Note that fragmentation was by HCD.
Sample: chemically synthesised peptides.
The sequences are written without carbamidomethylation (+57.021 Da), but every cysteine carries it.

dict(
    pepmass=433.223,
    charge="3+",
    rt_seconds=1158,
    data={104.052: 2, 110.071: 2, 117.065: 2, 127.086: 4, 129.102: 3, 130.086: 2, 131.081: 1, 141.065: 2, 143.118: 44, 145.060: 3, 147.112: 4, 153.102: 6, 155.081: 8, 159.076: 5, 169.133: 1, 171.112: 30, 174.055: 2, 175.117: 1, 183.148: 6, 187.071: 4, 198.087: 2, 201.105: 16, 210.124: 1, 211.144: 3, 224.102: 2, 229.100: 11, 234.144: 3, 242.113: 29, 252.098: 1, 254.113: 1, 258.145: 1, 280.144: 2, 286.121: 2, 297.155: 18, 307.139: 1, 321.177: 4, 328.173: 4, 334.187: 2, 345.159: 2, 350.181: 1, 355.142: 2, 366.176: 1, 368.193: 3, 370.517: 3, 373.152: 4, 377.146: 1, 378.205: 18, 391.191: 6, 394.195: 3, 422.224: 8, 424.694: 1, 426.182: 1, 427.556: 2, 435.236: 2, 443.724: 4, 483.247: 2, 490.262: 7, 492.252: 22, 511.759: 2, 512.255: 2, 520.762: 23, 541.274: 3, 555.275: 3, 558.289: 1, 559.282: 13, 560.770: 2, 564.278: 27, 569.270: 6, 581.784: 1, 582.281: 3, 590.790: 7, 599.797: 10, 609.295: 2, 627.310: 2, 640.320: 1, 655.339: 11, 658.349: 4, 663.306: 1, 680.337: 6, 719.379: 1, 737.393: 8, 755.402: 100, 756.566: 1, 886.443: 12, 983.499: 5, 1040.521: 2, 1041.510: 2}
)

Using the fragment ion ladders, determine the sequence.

The precursor appears at m/z 433.223 with charge 3+; its neutral mass is 1296.647 Da.

y series (read from the C-terminus; start 19.018, water plus a proton):
y1 147.112: +128.094 = K
y2 234.144: +87.032 = S
y3 321.177: +87.033 = S
y4 422.224: +101.047 = T
y5 559.282: +137.058 = H
y6 658.349: +99.067 = V
y7 755.402: +97.053 = P
y8 886.443: +131.041 = M
y9 983.499: +97.056 = P
y10 1040.521: +57.022 = G
Delta mass, final y ion to intact peptide (MH+): 257.13 = possibly A + W, or E + K, or R + T

b series, read from the N-terminus, starting from a proton (1.007):
b2 171.112: +170.105 = possibly A + V, or G + L/I
b3 258.145: +87.033 = S

Partial sequence: <gap 170.105>SGPMPVHTSSK.

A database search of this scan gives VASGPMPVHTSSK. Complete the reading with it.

The gap of 170.105 is VA, calculated 170.106.
The whole peptide comes to 1296.650 Da, against 1296.647 measured.

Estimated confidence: 0.99
What each peak is: 104.052 (M immonium), 110.071 (H immonium), 117.065 (int. SG-CO), 127.086 (int. GP-CO), 129.102 (y1-H2O), 130.086 (y1-NH3), 131.081 (int. AS-CO), 141.065 (int. AS-H2O), 143.118 (a2), 145.060 (int. SG), 147.112 (y1), 153.102 (b2-H2O), 155.081 (int. GP), 159.076 (int. AS), 171.112 (b2), 201.105 (int. PM-CO), 224.102 (int. SGP-H2O), 229.100 (int. PM), 234.144 (y2), 242.113 (int. SGP), 258.145 (b3), 280.144 (y5 2+), 286.121 (int. GPM), 297.155 (b4-H2O), 321.177 (y3), 334.187 (int. PVH), 373.152 (int. SGPM), 378.205 (y7 2+), 422.224 (y4), 435.236 (int. PVHT), 443.724 (y8 2+), 483.247 (y9-H2O 2+), 492.252 (y9 2+), 511.759 (y10-H2O 2+), 520.762 (y10 2+), 541.274 (y5-H2O), 555.275 (y11-H2O 2+), 559.282 (y5), 564.278 (y11 2+), 590.790 (y12-H2O 2+), 599.797 (y12 2+), 609.295 (int. PVHTSS), 658.349 (y6), 737.393 (y7-H2O), 755.402 (y7), 886.443 (y8), 983.499 (y9), 1040.521 (y10)